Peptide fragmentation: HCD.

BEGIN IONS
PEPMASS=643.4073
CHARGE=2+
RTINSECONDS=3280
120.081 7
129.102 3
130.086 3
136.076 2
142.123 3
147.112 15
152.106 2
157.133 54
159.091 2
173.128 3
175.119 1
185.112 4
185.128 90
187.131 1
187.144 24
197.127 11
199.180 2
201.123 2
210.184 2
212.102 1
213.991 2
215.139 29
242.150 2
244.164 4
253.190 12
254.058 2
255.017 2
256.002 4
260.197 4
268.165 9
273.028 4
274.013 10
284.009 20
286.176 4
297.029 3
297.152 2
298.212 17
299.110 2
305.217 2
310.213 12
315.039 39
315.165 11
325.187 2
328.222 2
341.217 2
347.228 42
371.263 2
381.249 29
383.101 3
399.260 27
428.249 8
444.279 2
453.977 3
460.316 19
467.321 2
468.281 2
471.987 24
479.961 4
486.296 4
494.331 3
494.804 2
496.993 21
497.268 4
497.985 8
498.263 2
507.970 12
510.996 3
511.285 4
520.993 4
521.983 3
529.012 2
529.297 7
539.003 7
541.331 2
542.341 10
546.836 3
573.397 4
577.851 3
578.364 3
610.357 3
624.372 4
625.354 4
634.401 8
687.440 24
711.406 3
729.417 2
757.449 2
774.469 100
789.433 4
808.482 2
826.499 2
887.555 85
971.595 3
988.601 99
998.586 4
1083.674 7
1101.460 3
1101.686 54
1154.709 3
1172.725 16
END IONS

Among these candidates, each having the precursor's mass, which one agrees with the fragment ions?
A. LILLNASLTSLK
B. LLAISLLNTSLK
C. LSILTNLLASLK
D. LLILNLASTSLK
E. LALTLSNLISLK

E

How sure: near certain
Peak annotations: y7 at 774.469 | y9 at 988.601 | b2 at 185.128 | y8 at 887.555 | y10 at 1101.686 | a2 at 157.133 | y3 at 347.228 | internal-LT at 215.139 | b4-H2O at 381.249 | b4 at 399.260 | internal-LT-CO at 187.144 | y6 at 687.440 | y4 at 460.316 | b3 at 298.212 | y11 at 1172.725 | y1 at 147.112 | internal-LTL-H2O at 310.213 | internal-LT-H2O at 197.127 | internal-LSN at 315.165 | y10-H2O++ at 542.341 | internal-ALT-H2O at 268.165 | internal-LSNL at 428.249 | precursor-H2O++ at 634.401 | y10-H2O at 1083.674 | y2 at 260.197 | y5 at 573.397 | y9-NH3++ at 486.296 | internal-ALT at 286.176 | y1-H2O at 129.102 | b5-H2O at 494.331 | internal-LS-CO at 173.128 | y1-NH3 at 130.086 | y11-H2O at 1154.709 | b8 at 826.499 | y7-NH3 at 757.449 | internal-NLI at 341.217 | a4 at 371.263 | y9++ at 494.804 | internal-LTL at 328.222 | y8++ at 444.279 | internal-LS at 201.123